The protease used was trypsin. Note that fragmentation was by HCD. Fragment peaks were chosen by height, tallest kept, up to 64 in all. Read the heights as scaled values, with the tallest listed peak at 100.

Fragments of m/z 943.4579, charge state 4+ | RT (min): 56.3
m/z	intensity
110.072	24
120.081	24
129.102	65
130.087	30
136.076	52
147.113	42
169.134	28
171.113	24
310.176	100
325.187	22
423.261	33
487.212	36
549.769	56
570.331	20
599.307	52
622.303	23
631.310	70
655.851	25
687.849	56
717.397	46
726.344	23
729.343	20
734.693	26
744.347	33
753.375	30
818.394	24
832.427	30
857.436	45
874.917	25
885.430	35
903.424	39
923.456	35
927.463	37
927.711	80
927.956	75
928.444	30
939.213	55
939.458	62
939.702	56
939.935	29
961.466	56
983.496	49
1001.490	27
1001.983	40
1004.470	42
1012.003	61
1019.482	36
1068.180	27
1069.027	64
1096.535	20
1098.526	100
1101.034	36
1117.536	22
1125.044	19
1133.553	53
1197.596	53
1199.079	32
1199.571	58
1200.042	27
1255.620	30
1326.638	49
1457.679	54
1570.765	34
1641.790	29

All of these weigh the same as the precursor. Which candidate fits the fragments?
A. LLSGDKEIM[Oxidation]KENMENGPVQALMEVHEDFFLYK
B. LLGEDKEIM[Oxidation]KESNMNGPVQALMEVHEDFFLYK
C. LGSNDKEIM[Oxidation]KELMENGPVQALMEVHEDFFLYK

LGSNDKEIM[Oxidation]KELMENGPVQALMEVHEDFFLYK (C). Tally of matched b and y ions: 29 for A, 24 for B and 35 for C.

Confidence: 0.99
Marked peaks: immonium H at 110.072; immonium F at 120.081; y1-H2O at 129.102; y1-NH3 at 130.087; immonium Y at 136.076; y1 at 147.113; b2 at 171.113; y2 at 310.176; int(PVQ) at 325.187; y3 at 423.261; b5 at 487.212; y8++ at 549.769; y4 at 570.331; y9++ at 599.307; b11-H2O++ at 622.303; b11++ at 631.310; b12++ at 687.849; y5 at 717.397; b7-H2O at 726.344; y11++ at 729.343; b7 at 744.347; b13++ at 753.375; y6 at 832.427; b8 at 857.436; b15++ at 874.917; y14++ at 885.430; b16++ at 903.424; precursor-CH4SO++++ at 927.463; precursor-CH4SO++++ isotope at 927.711; precursor-CH4SO++++ 2nd isotope at 927.956; precursor-NH3++++ at 939.213; precursor-NH3++++ isotope at 939.458; precursor-NH3++++ 2nd isotope at 939.702; y7 at 961.466; y16++ at 983.496; b18++ at 1001.490; b18++ isotope at 1001.983; b9 at 1004.470; y17++ at 1012.003; y18++ at 1069.027; y8 at 1098.526; b20++ at 1101.034; y19-NH3++ at 1125.044; y19++ at 1133.553; y9 at 1197.596; y20++ at 1199.079; y20++ isotope at 1199.571; y21++ at 1255.620; y10 at 1326.638; y11 at 1457.679; y12 at 1570.765; y13 at 1641.790